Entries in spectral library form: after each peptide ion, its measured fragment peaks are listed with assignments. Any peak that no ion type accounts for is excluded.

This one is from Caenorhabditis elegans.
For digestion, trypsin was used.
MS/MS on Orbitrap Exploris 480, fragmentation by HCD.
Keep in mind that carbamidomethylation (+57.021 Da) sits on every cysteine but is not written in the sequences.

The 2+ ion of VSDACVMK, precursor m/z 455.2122
129.102	39	y1-H2O+
130.085	12	y1-NH3+
147.112	15	y1+
159.112	34	a2+
187.107	17	b2+
278.152	23	y2+
434.135	6	internal SDAC
533.198	9	b5+
537.247	13	y4+
608.288	25	y5+
723.318	39	y6+
810.345	100	y7+
Match probability: 99%

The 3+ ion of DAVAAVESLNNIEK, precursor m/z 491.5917
129.101	32	y1-H2O+
130.086	18	y1-NH3+
143.081	20	internal AA
143.117	36	internal AV-CO
147.112	60	y1+
159.076	98	a2+
171.112	42	internal AV
173.128	27	internal SL-CO
187.071	67	b2+
201.123	24	internal SL
229.092	22	internal NN
229.118	31	internal VE
242.148	39	internal AVA
258.144	27	a3+
276.154	25	y2+
286.137	60	b3+
342.176	17	internal LNN
357.173	58	b4+
389.240	14	y3+
400.218	18	y7-H2O++
428.211	100	b5+
486.253	14	y4-NH3+
503.279	28	y4+
527.280	21	b6+
600.298	15	y5-NH3+
617.323	93	y5+
730.411	31	y6+
817.436	98	y7+
928.464	35	y8-H2O+
946.478	49	y8+
1045.557	10	y9+
Match probability: 99%

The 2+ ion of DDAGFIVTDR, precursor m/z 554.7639
120.080	31	immonium F
159.076	4	internal DA-CO
175.118	33	y1+
185.163	9	internal IV-CO
187.070	4	internal DA
203.065	25	a2+
213.158	4	internal IV
231.060	69	b2+
233.164	5	internal FI-CO
244.092	6	internal DAG
261.159	4	internal FI
273.119	3	y2-NH3+
274.102	5	a3+
276.133	11	internal AGF
290.146	5	y2+
302.096	18	b3+
318.180	5	internal GFI
341.107	8	b4-H2O+
359.117	24	b4+
374.166	7	y3-NH3+
391.193	25	y3+
473.232	3	y4-NH3+
478.190	11	a5+
488.173	3	b5-H2O+
490.259	78	y4+
506.186	16	b5+
603.343	100	y5+
750.409	37	y6+
807.432	75	y7+
878.467	26	y8+
Match probability: 90%